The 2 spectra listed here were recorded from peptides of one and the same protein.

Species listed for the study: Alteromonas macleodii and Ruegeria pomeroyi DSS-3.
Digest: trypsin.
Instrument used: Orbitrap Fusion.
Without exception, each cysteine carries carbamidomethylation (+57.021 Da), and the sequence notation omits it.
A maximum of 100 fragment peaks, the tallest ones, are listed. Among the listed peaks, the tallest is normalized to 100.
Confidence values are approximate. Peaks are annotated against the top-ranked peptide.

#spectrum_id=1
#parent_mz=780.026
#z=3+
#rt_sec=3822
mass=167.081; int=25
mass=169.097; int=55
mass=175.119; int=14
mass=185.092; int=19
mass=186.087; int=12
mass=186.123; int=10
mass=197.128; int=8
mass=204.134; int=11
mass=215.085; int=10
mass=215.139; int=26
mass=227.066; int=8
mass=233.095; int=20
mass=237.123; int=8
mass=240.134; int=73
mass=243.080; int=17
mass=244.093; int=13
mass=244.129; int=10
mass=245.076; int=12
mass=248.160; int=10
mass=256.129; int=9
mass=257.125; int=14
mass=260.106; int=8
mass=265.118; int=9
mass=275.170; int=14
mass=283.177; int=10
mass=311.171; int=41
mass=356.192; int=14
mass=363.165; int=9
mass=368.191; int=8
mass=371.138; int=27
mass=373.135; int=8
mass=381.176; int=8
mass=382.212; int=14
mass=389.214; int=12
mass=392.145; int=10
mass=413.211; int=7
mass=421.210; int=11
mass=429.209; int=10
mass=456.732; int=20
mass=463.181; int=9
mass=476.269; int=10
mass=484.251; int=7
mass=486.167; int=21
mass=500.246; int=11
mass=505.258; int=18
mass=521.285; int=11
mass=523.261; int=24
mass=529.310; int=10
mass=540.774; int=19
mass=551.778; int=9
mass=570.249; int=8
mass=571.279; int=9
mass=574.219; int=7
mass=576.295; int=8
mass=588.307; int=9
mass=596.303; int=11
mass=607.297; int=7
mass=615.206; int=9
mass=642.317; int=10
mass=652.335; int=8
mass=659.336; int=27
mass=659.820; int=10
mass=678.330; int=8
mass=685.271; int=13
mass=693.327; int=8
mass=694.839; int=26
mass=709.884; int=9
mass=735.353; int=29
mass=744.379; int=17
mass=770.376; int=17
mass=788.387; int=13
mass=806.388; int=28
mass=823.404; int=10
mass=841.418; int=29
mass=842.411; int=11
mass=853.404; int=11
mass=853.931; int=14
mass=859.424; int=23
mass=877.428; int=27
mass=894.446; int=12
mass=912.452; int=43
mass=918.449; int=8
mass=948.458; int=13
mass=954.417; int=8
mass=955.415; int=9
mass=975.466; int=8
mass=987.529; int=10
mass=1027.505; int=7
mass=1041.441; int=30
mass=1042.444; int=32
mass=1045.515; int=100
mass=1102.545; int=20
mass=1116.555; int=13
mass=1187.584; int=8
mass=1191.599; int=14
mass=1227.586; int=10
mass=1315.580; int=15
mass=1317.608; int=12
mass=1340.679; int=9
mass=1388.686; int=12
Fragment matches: 186.123 -> y2-H2O+, 204.134 -> y2+, 233.095 -> a2+, 243.080 -> b2-H2O+, 275.170 -> y3+, 371.138 -> b3-H2O+, 373.135 -> internal-QDE, 389.214 -> y4+, 392.145 -> internal-DEF, 421.210 -> y9-H2O++, 463.181 -> internal-DEFA, 486.167 -> b4-H2O+, 500.246 -> y5-NH3+, 551.778 -> y11++, 571.279 -> y6-NH3+, 588.307 -> y6+, 607.297 -> y12-NH3++, 615.206 -> b5-H2O+, 642.317 -> y7-NH3+, 659.336 -> y7+, 693.327 -> y20+++, 694.839 -> y14++, 744.379 -> y15++, 770.376 -> y8-H2O+, 788.387 -> y8+, 841.418 -> y9-H2O+, 842.411 -> y9-NH3+, 859.424 -> y9+, 975.466 -> y19++, 987.529 -> y10+, 1102.545 -> y11+, 1388.686 -> y14+
Hits:
* EMQDEFAVASQN[+0.9840]KAEAAQNAGK, 99%

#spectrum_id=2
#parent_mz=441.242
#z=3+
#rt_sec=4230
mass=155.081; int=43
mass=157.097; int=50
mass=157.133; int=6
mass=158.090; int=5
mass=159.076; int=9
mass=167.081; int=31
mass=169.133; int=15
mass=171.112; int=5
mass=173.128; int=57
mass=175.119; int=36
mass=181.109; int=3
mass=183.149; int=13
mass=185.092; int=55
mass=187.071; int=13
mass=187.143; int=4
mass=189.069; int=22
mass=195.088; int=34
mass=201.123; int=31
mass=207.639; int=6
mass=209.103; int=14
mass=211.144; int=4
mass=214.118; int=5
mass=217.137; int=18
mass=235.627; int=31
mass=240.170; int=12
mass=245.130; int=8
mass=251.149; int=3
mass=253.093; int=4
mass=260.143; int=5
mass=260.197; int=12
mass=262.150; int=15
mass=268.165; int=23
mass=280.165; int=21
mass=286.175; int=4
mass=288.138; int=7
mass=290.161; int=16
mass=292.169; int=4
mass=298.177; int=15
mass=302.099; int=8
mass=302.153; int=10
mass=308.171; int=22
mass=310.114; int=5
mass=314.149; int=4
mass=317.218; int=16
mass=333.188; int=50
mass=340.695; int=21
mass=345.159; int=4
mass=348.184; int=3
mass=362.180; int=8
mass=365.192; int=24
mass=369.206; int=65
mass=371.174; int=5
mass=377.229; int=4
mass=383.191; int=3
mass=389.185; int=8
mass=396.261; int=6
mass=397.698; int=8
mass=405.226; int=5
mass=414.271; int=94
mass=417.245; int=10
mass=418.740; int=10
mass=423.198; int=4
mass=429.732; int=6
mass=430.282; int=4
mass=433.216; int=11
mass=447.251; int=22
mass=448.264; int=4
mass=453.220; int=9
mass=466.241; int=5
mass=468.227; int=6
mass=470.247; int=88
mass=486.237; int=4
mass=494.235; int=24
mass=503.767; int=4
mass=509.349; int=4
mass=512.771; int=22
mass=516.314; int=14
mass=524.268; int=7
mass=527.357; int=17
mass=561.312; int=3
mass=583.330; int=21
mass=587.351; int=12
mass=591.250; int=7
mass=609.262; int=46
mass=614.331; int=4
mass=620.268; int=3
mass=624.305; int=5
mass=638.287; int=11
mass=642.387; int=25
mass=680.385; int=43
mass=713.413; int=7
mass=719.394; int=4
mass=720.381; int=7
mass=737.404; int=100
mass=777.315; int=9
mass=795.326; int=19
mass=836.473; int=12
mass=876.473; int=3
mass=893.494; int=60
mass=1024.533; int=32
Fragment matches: 155.081 -> internal-GP, 157.097 -> a2+, 158.090 -> y1-NH3+, 159.076 -> internal-AS, 167.081 -> b2-H2O+, 173.128 -> internal-SI-CO, 175.119 -> y1+, 181.109 -> internal-HA-CO, 183.149 -> internal-PI-CO, 185.092 -> b2+, 189.069 -> internal-MG, 201.123 -> internal-SI, 209.103 -> internal-HA, 211.144 -> internal-PI, 214.118 -> internal-GVG, 217.137 -> internal-IM-CO, 235.627 -> y4++, 245.130 -> internal-IM, 251.149 -> internal-IH, 262.150 -> y2+, 268.165 -> internal-GPI, 280.165 -> b3-H2O+, 288.138 -> internal-MGV, 292.169 -> y5++, 298.177 -> b3+, 302.153 -> internal-IMG, 333.188 -> y3+, 340.695 -> y6++, 345.159 -> internal-MGVG, 369.206 -> y7++, 389.185 -> internal-SIMG, 405.226 -> internal-GPIH, 418.740 -> y8++, 447.251 -> y9++, 453.220 -> y4-NH3+, 468.227 -> b5-H2O+, 470.247 -> y4+, 486.237 -> b5+, 503.767 -> y10-H2O++, 512.771 -> y10++, 583.330 -> y5+, 680.385 -> y6+, 719.394 -> y7-H2O+, 720.381 -> y7-NH3+, 737.404 -> y7+, 836.473 -> y8+, 876.473 -> y9-NH3+, 893.494 -> y9+, 1024.533 -> y10+
Hits:
* PSIMGVGPIHASR, 99%

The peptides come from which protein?
Acetyl-CoA acetyltransferase (phbA, Q5LXA8, Ruegeria pomeroyi).

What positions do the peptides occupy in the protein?
EMQDEFAVASQNKAEAAQNAGK (172-193), PSIMGVGPIHASR (284-296).

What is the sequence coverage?
35 of 391 residues covered (9%).